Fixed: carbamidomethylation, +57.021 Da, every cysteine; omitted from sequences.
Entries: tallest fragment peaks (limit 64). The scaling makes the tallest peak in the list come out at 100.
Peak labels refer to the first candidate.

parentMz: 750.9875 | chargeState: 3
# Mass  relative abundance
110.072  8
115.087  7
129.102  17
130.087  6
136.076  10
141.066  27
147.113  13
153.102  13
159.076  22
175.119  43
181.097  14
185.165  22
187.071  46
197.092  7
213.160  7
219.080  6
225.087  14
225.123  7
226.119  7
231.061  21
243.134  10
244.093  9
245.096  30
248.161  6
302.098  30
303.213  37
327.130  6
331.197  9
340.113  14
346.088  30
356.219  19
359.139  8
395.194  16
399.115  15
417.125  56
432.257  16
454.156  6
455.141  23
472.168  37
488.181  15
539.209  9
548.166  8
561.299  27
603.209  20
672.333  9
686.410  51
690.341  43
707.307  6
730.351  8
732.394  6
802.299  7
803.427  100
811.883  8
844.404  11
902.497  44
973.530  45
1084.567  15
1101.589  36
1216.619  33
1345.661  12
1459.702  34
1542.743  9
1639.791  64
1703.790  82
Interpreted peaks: 803.427 [y6], 1703.790 [y14], 1639.791 [y14-CH4SO], 417.125 [b4], 187.071 [b2], 973.530 [y8], 902.497 [y7], 175.119 [y1], 690.341 [y5], 303.213 [y2], 1101.589 [y9], 1459.702 [y12], 1216.619 [y10], 302.098 [b3], 245.096 [internal-PM(ox)], 346.088 [internal-DDD], 561.299 [y4], 159.076 [a2], 185.165 [internal-VL-CO], 231.061 [internal-DD], 603.209 [internal-PM(ox)NED], 432.257 [y3], 488.181 [internal-PM(ox)NE], 1084.567 [y9-NH3], 399.115 [b4-H2O], 1345.661 [y11], 243.134 [internal-LE], 1542.743 [y13-CH4SO], 244.093 [internal-NE], 672.333 [y5-H2O], 359.139 [internal-PM(ox)N], 548.166 [b5], 730.351 [y12++], 213.160 [internal-VL], 225.123 [internal-LE-H2O]
Proposed sequence: ADDDMPM(ox)NEDQAVLEEEKR
Chance of being right: 70%
Close rivals: ADDDM(ox)PMNEDQAVLEEEKR - 25%
Same sequence; the site is what is uncertain.

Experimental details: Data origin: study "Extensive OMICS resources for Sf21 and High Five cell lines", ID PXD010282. Species in the dataset: Spodoptera frugiperda and Trichoplusia ni. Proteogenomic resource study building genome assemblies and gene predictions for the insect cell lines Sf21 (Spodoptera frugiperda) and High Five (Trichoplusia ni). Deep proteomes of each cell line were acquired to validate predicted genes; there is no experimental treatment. Experimental condition: strain: Sf21; material: cells; extract: tryptic peptides, high pH reversed-phase prefractionated; method: MaxQuant Andromeda peak list, HCD FTMS. Proteins were cut into peptides with trypsin. These are deconvoluted peaks, so an ion of higher charge, the precursor included, can appear at its 1+ m/z.